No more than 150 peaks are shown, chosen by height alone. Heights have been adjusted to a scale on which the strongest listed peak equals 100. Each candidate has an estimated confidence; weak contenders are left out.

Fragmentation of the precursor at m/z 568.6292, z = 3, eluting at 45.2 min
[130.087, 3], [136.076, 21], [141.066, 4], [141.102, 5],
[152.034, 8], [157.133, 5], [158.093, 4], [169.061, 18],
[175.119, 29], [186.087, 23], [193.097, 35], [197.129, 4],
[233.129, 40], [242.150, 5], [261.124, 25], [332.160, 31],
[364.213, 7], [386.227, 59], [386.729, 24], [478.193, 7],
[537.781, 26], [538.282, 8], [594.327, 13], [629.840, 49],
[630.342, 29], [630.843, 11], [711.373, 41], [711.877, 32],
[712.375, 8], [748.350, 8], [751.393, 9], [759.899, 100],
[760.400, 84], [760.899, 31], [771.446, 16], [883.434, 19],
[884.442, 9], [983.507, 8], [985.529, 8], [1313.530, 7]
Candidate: GQPYAITSDTPELRR
Est. probability: 0.99
Cleavages seen: 7 of 14
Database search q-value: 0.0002
Observed mass: 1702.866 Da
Residues whose order the peaks leave open: G1-Q2, T7-D9, T10-R14
Fragment annotation: 136.076 Imm-Y | 158.093 a2 | 169.061 b2-NH3 | 175.119 y1 | 186.087 b2 | 233.129 internal PY-CO | 261.124 internal PY | 332.160 internal PYA | 386.227 y6++ | 386.729 y6++ M+1 | 537.781 y9++ | 538.282 y9++ M+1 | 594.327 y10++ | 629.840 y11++ | 630.342 y11++ M+1 | 630.843 y11++ M+2 | 711.373 y12++ | 711.877 y12++ M+1 | 712.375 y12++ M+2 | 751.393 y13-NH3++ | 759.899 y13++ | 760.400 y13++ M+1 | 760.899 y13++ M+2 | 771.446 y6

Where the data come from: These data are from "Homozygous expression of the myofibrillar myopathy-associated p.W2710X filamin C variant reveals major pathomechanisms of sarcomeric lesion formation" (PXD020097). Species sampled: Mus musculus. Recorded for this sample: material: soleus muscle fiber sarcoplasm, laser-microdissected; extract: tryptic digest. The peptides come from proteins digested with trypsin. Which instrument? Q Exactive.